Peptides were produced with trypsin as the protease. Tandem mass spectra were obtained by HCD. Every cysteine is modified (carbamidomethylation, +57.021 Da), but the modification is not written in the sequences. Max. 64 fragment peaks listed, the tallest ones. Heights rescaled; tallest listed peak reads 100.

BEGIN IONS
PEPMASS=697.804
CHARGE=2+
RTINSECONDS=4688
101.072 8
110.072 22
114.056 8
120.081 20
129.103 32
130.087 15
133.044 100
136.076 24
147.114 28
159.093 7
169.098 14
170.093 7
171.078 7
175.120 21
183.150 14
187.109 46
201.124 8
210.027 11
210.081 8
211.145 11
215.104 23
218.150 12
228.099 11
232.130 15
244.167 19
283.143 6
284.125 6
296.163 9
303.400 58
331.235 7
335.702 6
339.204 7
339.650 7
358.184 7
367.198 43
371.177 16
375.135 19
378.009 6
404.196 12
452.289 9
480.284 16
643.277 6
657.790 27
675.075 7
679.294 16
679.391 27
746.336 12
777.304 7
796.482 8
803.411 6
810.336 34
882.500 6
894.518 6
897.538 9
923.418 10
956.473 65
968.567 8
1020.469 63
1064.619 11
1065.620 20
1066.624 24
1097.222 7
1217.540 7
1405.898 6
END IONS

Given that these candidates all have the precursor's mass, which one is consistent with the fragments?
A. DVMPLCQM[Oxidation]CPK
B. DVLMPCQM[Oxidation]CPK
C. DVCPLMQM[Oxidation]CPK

C
The matched b and y ions number 5 for A, 5 for B and 9 for C.

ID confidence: 0.98
Assignments:
mz,ion
101.072,immonium Q
129.103,y1-H2O
130.087,y1-NH3
133.044,immonium C(cam)
147.114,y1
187.109,a2
215.104,b2
244.167,y2
371.177,int CPL
375.135,b3
404.196,y3
679.294,y5
746.336,y6-CH4SO
810.336,y6
923.418,y7
956.473,y8-CH4SO
1020.469,y8